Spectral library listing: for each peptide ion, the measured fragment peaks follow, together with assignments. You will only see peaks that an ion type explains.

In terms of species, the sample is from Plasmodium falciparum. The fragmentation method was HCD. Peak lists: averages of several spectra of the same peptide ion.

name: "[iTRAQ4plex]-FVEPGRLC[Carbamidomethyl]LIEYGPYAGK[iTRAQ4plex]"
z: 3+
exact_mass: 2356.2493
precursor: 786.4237
mass: [136.076, 145.109, 291.215, 292.179, 348.237, 419.274, 520.289, 608.835, 665.382, 679.391, 729.900, 736.412, 839.942, 840.444, 899.477, 919.493, 1033.545, 1034.051]
i: [856, 993, 999, 448, 739, 609, 497, 224, 226, 543, 620, 611, 215, 348, 327, 809, 333, 500]
ion: ["imm(Y)", "whole tag", "y1+", "b1+", "y2+", "y3+", "b3+", "b9++", "b10++", "y5+", "b11++", "y6+", "b13++", "b13++ isotope", "y7+", "y15++", "y17++", "y17++ isotope"]
Assignment confidence: firm

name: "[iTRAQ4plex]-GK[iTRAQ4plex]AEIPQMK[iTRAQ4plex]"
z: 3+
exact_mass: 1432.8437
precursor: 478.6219
mass: [145.109, 226.118, 237.667, 273.185, 291.215, 324.187, 337.707, 394.249, 422.255, 442.776, 472.949, 474.328, 506.804, 532.304, 533.287, 545.364, 550.314, 647.366, 674.407, 759.497, 787.492]
i: [137, 66, 92, 349, 553, 60, 947, 203, 766, 77, 107, 87, 82, 145, 581, 156, 175, 999, 697, 69, 196]
ion: ["whole tag", "internal-PQ", "b2++", "b3++", "y1+", "y4++", "b4++", "b5++", "y2+", "b6++", "precursor-NH3+++", "b2+", "b7++", "y3-H2O+", "y3-NH3+", "b3+", "y3+", "y4+", "b4+", "a5+", "b5+"]
Assignment confidence: firm

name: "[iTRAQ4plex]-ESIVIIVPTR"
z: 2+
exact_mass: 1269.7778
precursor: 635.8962
mass: [145.109, 175.120, 246.158, 274.154, 356.195, 361.186, 373.222, 446.276, 456.261, 472.292, 474.271, 573.341, 585.376, 686.426, 698.460, 797.529, 910.614, 997.647]
i: [999, 394, 254, 331, 401, 417, 302, 278, 140, 187, 536, 535, 367, 275, 579, 589, 136, 520]
ion: ["whole tag", "y1+", "a1+", "b1+", "y3-NH3+", "b2+", "y3+", "a3+", "b3-H2O+", "y4+", "b3+", "b4+", "y5+", "b5+", "y6+", "y7+", "y8+", "y9+"]
Assignment confidence: firm

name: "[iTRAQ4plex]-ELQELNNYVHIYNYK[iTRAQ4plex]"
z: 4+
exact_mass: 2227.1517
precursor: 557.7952
mass: [110.072, 136.076, 145.109, 274.154, 291.217, 387.239, 392.159, 454.282, 491.272, 568.326, 644.342, 731.391, 981.539]
i: [999, 486, 342, 235, 927, 292, 151, 223, 189, 175, 425, 312, 165]
ion: ["imm(H)", "imm(Y)", "whole tag", "b1+", "y1+", "b2+", "internal-NNY", "y2+", "y6++", "y3+", "b4+", "y4+", "y6+"]
Assignment confidence: firm

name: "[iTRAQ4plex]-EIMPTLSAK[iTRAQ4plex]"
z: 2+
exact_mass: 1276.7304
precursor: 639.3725
mass: [145.108, 246.157, 274.152, 291.215, 362.252, 387.236, 449.284, 490.282, 518.277, 562.369, 630.369, 663.416, 742.461, 760.469, 891.508]
i: [244, 114, 306, 630, 256, 537, 399, 165, 473, 207, 115, 128, 94, 999, 167]
ion: ["whole tag", "a1+", "b1+", "y1+", "y2+", "b2+", "y3+", "a3+", "b3+", "y4+", "precursor-H2O++", "y5+", "y6-H2O+", "y6+", "y7+"]
Assignment confidence: firm

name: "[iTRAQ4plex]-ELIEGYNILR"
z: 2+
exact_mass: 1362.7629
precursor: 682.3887
mass: [136.076, 145.108, 158.093, 175.119, 246.157, 271.177, 274.153, 288.204, 335.136, 359.242, 387.237, 448.221, 464.179, 472.327, 498.306, 500.322, 515.332, 629.365, 673.385, 678.396, 686.387, 735.417, 846.448, 849.451, 864.460, 963.493, 977.544, 1090.629]
i: [339, 408, 111, 669, 481, 124, 971, 102, 124, 130, 997, 81, 76, 181, 89, 421, 107, 308, 160, 96, 185, 893, 86, 97, 999, 211, 634, 737]
ion: ["imm(Y)", "whole tag", "y1-NH3+", "y1+", "a1+", "y2-NH3+", "b1+", "y2+", "internal-GYN", "a2+", "b2+", "internal-GYNI", "internal-EGYN", "a3+", "y4-NH3+", "b3+", "y4+", "b4+", "precursor-H2O++", "y5+", "b5+", "y6+", "y7-H2O+", "b6+", "y7+", "b7+", "y8+", "y9+"]
Assignment confidence: firm